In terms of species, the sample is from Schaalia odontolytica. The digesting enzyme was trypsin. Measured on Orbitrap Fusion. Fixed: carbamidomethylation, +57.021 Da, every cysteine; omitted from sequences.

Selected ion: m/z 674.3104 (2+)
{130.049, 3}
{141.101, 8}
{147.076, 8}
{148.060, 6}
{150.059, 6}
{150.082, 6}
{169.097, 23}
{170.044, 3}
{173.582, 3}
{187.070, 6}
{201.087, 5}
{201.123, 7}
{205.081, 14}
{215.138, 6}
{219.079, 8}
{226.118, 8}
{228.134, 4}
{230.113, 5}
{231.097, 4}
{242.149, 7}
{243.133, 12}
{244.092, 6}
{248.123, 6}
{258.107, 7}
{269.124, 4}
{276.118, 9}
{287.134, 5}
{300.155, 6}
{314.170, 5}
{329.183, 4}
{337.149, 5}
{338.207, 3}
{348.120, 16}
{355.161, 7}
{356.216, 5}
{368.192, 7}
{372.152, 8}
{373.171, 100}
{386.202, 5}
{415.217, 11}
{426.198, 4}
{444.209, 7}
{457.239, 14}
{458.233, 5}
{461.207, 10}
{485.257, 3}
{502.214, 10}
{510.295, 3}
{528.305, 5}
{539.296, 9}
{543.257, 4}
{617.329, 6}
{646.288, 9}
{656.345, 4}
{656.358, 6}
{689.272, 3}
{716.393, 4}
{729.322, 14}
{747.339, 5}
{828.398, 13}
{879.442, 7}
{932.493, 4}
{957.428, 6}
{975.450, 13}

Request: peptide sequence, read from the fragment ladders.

The precursor ion at m/z 674.3104 carries charge 2+, so its neutral mass is 1346.606 Da.

Reading from the C-terminal end, the y series starts at water plus a proton (19.018):
y1 148.060: +129.042 = E
y2 205.081: +57.021 = G
y3 276.118: +71.037 = A
y4 373.171: +97.053 = P
y5 502.214: +129.043 = E
Taking the last y ion from MH+ leaves 845.40 = a gap that this step does not resolve

b fragments, read from the N-terminus, starting with one proton (1.007):
b2 219.079: +218.072 = a mass that would fit A + M(+15.99), or M + S
b3 348.120: +129.041 = E
b4 461.207: +113.087 = L/I
b6 646.288: +185.081 = a mass that would fit A + N, or G + Q
b7 747.339: +101.051 = T
b9 975.450: +228.111 = a mass that would fit D + L/I, or E + V, or M + P

From b 747.339, y 502.214 and the neutral mass: 99.07 = V

Result: <gap 218.072>EL<gap 185.081>TVEPAGE, incomplete where a mass is shown. Read L as L or I.

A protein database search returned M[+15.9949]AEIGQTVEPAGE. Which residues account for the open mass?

218.072 Da is M[+15.9949]A, whose residues add up to 218.073.
185.081 Da is GQ, whose residues add up to 185.080.
Its calculated mass is 1346.602 Da, and the precursor gives 1346.606.

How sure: 0.99
Interpreted peaks: 130.049 y1-H2O; 141.101 PA-CO internal; 148.060 y1; 169.097 PA internal; 187.070 y2-H2O; 201.087 AE internal; 201.123 TV internal; 205.081 y2; 215.138 EI-CO internal; 219.079 b2; 226.118 PAG internal; 230.113 QT internal; 243.133 EI internal; 258.107 y3-H2O; 269.124 GQT-H2O internal; 276.118 y3; 287.134 GQT internal; 300.155 EIG internal; 314.170 AEI internal; 329.183 QTV internal; 348.120 b3; 355.161 y4-H2O; 373.171 y4; 386.202 GQTV internal; 461.207 b4; 502.214 y5; 646.288 b6; 729.322 b7-H2O; 747.339 b7; 828.398 b8-H2O; 957.428 b9-H2O; 975.450 b9